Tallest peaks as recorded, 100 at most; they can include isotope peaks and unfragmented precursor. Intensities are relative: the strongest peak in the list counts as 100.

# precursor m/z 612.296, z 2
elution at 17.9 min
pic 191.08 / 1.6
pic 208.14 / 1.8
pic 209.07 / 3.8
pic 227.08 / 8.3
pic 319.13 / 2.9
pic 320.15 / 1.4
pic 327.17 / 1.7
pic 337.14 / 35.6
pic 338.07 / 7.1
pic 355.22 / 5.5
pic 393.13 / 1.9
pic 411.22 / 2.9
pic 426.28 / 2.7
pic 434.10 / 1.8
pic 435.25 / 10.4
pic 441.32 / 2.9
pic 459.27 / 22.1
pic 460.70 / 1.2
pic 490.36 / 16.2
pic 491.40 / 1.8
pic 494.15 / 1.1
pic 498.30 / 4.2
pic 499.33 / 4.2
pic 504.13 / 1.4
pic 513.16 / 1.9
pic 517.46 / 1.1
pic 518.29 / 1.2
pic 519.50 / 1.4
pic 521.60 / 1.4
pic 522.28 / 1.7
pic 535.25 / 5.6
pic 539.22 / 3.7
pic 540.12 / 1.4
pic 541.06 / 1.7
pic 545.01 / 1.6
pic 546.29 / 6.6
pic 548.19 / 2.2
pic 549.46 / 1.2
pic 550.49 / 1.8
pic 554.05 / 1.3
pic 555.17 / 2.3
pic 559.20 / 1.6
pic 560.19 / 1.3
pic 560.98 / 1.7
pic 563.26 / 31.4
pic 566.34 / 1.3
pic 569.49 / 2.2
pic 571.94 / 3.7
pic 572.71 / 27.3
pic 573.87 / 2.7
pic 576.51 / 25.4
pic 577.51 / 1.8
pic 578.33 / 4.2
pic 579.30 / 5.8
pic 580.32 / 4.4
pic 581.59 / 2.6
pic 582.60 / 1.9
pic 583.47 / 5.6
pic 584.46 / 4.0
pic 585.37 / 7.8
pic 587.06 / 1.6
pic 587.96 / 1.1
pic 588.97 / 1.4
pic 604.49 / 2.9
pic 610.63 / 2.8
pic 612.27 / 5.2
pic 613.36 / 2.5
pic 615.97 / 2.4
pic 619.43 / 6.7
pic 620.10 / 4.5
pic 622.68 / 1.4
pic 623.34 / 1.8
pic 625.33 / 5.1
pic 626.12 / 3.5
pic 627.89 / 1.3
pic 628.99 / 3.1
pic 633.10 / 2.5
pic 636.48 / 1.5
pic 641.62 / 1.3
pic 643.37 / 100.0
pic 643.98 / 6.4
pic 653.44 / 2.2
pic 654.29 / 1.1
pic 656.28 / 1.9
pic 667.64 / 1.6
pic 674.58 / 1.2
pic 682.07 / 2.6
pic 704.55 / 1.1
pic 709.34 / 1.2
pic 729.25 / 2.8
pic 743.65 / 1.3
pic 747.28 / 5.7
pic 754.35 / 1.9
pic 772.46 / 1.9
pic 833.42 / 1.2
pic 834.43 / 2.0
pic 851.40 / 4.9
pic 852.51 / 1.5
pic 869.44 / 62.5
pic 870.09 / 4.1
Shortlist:
  EPQPEPSPSQK [firm]
Modified residues: none
Theoretical neutral mass: 1222.5830 Da
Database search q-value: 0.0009
Measured neutral mass: 1222.577 Da
Residues the ladder does not order: E1-P2, P4-E5, P8-K11
Fragment ions: b2-H2O (209.07), b2 (227.08), b3-H2O (337.14), b3 (355.22), b4-NH3 or y8²⁺ (435.25), y4-H2O (441.32), y4 (459.27), y9-H2O²⁺ (490.36), y5 (546.29), b5-H2O (563.26), y6-H2O (625.33), y6 (643.37), b7-H2O (747.28), a8 (834.43), y8-H2O (851.40), y8-H2O M+1 (852.51), y8 (869.44)

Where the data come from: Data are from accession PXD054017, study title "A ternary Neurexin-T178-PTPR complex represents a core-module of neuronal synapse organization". The study covers Mus musculus and Rattus norvegicus. Recorded for this sample: material: brain membrane fraction; treatment: affinity purification with anti-NRX1A; method: Orbitrap Elite, CID top10. The proteins underwent trypsin digestion. Fragmentation mode: CID. Fragments were measured at unit resolution, so match them within 0.5 m/z.